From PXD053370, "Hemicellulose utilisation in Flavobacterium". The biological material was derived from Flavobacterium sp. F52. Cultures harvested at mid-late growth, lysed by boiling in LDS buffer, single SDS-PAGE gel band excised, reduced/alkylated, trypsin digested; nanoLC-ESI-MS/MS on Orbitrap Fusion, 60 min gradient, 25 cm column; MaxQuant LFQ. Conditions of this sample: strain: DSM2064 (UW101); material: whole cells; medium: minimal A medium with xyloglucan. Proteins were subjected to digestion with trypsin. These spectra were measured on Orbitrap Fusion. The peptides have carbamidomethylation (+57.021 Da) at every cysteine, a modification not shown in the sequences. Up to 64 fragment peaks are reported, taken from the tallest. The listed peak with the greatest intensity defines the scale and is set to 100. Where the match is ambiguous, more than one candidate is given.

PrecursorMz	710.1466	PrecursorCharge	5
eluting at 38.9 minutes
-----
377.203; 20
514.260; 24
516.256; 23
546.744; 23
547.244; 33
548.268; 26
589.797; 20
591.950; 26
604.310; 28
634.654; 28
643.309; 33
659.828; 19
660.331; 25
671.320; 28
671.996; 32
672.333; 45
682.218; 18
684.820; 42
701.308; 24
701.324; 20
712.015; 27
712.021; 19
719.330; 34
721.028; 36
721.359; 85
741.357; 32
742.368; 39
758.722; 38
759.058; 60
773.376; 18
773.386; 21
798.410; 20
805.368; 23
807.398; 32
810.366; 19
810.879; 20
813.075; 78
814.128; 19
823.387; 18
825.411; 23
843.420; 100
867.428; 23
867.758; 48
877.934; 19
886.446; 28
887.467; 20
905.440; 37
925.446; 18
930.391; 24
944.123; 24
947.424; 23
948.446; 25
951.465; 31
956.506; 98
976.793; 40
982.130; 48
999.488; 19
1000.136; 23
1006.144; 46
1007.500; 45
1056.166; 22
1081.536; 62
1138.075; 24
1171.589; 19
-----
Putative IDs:
* FLNSAADNNYYLFLEHDAHNQIITVEHTEK (probable)
Mods: none
Monoisotopic mass: 3545.6852 Da
Precursor mass error: +3.2 ppm
Cleavages seen: 15 of 29
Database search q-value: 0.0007
Peaks accounted for:
- 843.420: y7
- 956.506: y8
- 721.359: y18+++ isotope
- 813.075: y20+++
- 759.058: y19+++ isotope
- 867.758: y21+++ isotope
- 672.333: y17+++ isotope
- 1007.500: y17++
- 742.368: y6
- 758.722: y19+++
- 905.440: y22+++
- 721.028: y18+++
- 719.330: b7
- 643.309: y5
- 671.996: y17+++
- 604.310: b6
- 886.446: y15++
- 948.446: b16-NH3++
- 930.391: b9-NH3
- 514.260: y4
- 867.428: y21+++
- 947.424: b9
- 825.411: y7-H2O
- 377.203: y3
- 701.324: b7-H2O
- 877.934: y15-NH3++